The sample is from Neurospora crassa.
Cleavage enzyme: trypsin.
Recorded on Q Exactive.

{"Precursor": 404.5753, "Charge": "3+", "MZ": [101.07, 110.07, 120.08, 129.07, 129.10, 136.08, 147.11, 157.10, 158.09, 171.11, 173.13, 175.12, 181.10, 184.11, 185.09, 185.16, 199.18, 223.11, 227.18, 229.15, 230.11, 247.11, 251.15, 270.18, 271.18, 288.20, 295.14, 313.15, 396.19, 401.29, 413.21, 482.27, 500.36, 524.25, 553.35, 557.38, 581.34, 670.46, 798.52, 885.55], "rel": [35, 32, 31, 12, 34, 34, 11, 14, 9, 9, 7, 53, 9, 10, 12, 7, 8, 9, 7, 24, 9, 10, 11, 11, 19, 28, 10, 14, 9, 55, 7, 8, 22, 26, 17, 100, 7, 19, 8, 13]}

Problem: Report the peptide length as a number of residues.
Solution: A total of 12 residues.

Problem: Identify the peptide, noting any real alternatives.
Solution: GATPSQIGVILR (confidence 99%)

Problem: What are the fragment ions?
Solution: {"y1": 175.12, "y2": 288.20, "y3": 401.29, "y4": 500.36, "y5": 557.38, "y6": 670.46, "y7": 798.52, "y8": 885.55, "b2": 129.07, "b3": 230.11, "y1-NH3": 158.09, "y2-NH3": 271.18, "b5-H2O": 396.19, "b6-H2O": 524.25, "a2": 101.07, "GV-CO internal": 129.10, "GV internal": 157.10, "IG internal": 171.11, "PS internal": 185.09, "IL-CO internal": 199.18, "IL internal": 227.18, "IGV internal": 270.18, "PSQ-H2O internal": 295.14, "PSQ internal": 313.15}